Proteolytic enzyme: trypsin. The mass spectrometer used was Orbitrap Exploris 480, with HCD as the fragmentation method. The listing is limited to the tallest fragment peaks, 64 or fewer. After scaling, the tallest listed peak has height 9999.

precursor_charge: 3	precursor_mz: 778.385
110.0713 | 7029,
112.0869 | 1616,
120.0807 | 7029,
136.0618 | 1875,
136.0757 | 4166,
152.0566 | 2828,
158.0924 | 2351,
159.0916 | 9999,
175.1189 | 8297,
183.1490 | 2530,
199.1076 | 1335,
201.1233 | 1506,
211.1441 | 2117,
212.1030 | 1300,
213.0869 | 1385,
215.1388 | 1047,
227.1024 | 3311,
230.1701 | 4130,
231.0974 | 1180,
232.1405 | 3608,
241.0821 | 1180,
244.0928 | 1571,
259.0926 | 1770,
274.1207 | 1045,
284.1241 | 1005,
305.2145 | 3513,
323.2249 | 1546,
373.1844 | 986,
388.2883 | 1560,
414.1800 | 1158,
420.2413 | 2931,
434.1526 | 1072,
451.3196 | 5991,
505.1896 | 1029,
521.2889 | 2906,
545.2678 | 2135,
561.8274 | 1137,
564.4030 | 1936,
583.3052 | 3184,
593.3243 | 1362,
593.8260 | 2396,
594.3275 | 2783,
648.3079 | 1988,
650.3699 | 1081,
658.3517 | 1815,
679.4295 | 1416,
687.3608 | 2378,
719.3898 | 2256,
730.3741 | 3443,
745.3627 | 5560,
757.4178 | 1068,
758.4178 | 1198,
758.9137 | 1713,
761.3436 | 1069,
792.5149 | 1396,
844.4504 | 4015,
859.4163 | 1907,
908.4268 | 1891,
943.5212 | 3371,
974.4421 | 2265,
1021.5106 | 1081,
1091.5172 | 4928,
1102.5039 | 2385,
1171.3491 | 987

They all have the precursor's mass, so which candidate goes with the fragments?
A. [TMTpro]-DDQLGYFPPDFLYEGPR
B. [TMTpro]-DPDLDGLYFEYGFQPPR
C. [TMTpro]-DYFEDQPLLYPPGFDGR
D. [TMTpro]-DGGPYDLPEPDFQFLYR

C; [TMTpro]-DYFEDQPLLYPPGFDGR. b and y ions matched: 2 for A, 2 for B, 13 for C and 2 for D.

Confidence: 99%
Labelled peaks: 175.1189: y_1, 232.1405: y_2, 648.3079: y_6, 745.3627: y_7, 373.1844: y_7^2+, 908.4268: y_8, 1021.5106: y_9, 420.2413: b_1, 583.3052: b_2, 730.3741: b_3, 859.4163: b_4, 974.4421: b_5, 1102.5039: b_6, 158.0924: y_1-NH3, 112.0869: immonium R-NH3, 120.0807: immonium F, 136.0757: immonium Y, 305.2145: whole tag
Likely interfering peptide: [TMTpro]-DTPTQEDWLVSVLPEGSR, 3+, precursor 778.40. Ions: 521.2889: b_2, 545.2678: y_5, 658.3517: y_6, 719.3898: b_4, 757.4178: y_7, 844.4504: y_8, 943.5212: y_9, 1091.5172: b_7